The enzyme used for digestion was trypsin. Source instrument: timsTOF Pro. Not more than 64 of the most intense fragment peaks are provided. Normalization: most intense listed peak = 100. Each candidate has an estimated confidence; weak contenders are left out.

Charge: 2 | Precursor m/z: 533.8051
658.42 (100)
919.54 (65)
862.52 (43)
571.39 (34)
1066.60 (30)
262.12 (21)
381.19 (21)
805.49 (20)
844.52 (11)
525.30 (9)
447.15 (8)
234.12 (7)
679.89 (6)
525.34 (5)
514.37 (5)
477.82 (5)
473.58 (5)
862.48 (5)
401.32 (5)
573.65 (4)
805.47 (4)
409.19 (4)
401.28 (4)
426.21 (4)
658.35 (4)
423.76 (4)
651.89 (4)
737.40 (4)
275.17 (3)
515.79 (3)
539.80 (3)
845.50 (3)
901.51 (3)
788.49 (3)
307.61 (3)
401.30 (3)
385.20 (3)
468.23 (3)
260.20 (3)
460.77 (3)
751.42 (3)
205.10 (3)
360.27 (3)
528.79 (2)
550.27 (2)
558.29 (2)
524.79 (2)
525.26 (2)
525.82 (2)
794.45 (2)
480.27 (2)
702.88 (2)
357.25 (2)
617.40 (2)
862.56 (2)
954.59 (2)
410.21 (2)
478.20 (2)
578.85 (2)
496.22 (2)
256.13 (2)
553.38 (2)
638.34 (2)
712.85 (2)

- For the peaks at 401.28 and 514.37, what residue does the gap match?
  The gap amounts to 113.09; the matching residue is leucine or isoleucine (L/I) at residue mass 113.08.

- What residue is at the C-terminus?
  Arginine, written R.

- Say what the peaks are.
  401.28	y3
514.37	y4
571.39	y5
658.42	y6
805.49	y7
862.52	y8
919.54	y9
262.12	b3
409.19	b4
496.22	b5
845.50	y8-NH3
901.51	y9-H2O
478.20	b5-H2O
234.12	a3
381.19	a4
468.23	a5
524.79	p-H2O++
1066.60	p

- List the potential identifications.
  * FGGFSGLLLR, probability 99%

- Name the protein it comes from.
  Bestrophin (BEST4, E1BFF1), residues 14 to 23.

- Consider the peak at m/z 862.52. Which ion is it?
  m/z 862.52, ion y8, the last 8 residues (GFSGLLLR), charge 1+.

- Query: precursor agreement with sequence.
  Since the calculated m/z is 533.8058, the error works out to -1.4 ppm.

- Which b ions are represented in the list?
  b3, b4 and b5.